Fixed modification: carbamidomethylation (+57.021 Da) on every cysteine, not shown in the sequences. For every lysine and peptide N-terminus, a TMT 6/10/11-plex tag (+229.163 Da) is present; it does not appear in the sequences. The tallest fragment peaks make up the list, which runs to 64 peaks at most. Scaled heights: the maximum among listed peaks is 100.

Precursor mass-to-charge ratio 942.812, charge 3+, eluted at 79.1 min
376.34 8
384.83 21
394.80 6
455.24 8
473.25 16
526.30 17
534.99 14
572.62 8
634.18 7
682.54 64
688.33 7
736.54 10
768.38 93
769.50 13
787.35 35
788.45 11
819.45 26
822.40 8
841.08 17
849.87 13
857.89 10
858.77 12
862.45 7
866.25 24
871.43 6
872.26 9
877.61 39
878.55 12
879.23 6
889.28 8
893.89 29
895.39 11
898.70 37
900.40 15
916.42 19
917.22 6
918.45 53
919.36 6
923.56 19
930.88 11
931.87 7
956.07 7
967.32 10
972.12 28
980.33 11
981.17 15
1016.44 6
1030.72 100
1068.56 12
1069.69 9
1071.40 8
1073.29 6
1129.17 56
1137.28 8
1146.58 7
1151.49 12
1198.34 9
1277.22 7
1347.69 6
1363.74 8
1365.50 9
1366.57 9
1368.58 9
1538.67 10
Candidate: GPAAPLT[Phospho]PGPQS[Phospho]PPTPLAPGQEK, probability 0.98
Modified residues: phosphorylation on T7 and phosphorylation on S12; Formula: C115[13C]8H200N28[15N]2O41P2; Monoisotopic mass: 2825.4172 Da; Backbone bonds with an ion: 9 of 22; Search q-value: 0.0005; Residues the ladder does not order: G1-A3, P5-L6, T7-G9, P10-S12, P14-T15, P16-A18, P19-E22
Peak identities:
376.34 8 y1
384.83 21 ?
394.80 6 ?
455.24 8 b3
473.25 16 ?
526.30 17 b4
534.99 14 y8^2
572.62 8 ?
634.18 7 y10^2
682.54 64 y11^2
688.33 7 ?
736.54 10 b6
768.38 93 ?
769.50 13 ?
787.35 35 y5
788.45 11 y5 iso1
819.45 26 b7-H3PO4
822.40 8 ?
841.08 17 ?
849.87 13 ?
857.89 10 y15-H3PO4^2
858.77 12 ?
862.45 7 ?
866.25 24 ?
871.43 6 ?
872.26 9 ?
877.61 39 ?
878.55 12 ?
879.23 6 ?
889.28 8 ?
893.89 29 ?
895.39 11 ?
898.70 37 ?
900.40 15 ?
916.42 19 b8-H3PO4
917.22 6 ?
918.45 53 ?
919.36 6 ?
923.56 19 ?
930.88 11 ?
931.87 7 ?
956.07 7 ?
967.32 10 ?
972.12 28 ?
980.33 11 ?
981.17 15 ?
1016.44 6 ?
1030.72 100 ?
1068.56 12 y8
1069.69 9 y8 iso1
1071.40 8 b9
1073.29 6 ?
1129.17 56 ?
1137.28 8 ?
1146.58 7 ?
1151.49 12 ?
1198.34 9 ?
1277.22 7 ?
1347.69 6 ?
1363.74 8 y11
1365.50 9 ?
1366.57 9 ?
1368.58 9 ?
1538.67 10 ?

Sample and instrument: The sample derives from Homo sapiens. Conditions of this sample: strain: HEK293T; material: cells; extract: phosphopeptide enrichment (Fe-NTA); fraction: 5. Digest: trypsin. Fragmentation: CID; instrument: Orbitrap Fusion Lumos. Fragment m/z values are accurate only to about 0.5.